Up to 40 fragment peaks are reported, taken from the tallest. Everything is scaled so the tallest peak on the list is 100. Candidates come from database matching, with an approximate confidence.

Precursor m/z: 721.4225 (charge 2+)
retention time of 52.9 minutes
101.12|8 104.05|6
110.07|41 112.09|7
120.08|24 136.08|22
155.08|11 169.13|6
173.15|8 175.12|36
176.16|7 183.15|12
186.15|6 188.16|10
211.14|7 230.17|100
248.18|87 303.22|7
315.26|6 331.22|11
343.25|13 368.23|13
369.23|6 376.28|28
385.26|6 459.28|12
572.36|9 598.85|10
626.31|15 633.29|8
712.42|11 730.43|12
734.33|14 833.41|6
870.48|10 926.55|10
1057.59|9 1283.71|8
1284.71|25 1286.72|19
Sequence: [TMT6plex]-TQLTGPVMPIR - 99%
PTMs: a TMT 6/10/11-plex tag on the N-terminus
Molecular formula: C61[13C]4H113N16[15N]O17S
Mass error: -1.5 ppm
Explained intensity: 39%
Backbone bonds with an ion: 7 of 10
Protein match: 60S ribosomal protein L13 (RPL13, I3JF29)
Observed mass: 1440.830 Da
Order not fixed by the main ion series: T4-G5, P6-V7, P9-I10
Fragment assignments:
175.12  y1
385.26  y3
712.42  y6
870.48  y8
331.22  b1
459.28  b2
572.36  b3
730.43  b5
926.55  b7
1057.59  b8
368.23  y3-17
303.22  a1
104.05  M immonium
112.09  R-17 immonium
230.17  intact tag

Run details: The biological source of the sample is Oreochromis niloticus niloticus. Sample details: fraction: 10. Digested with trypsin. Peptides were fragmented with HCD and the spectra were recorded on Q Exactive.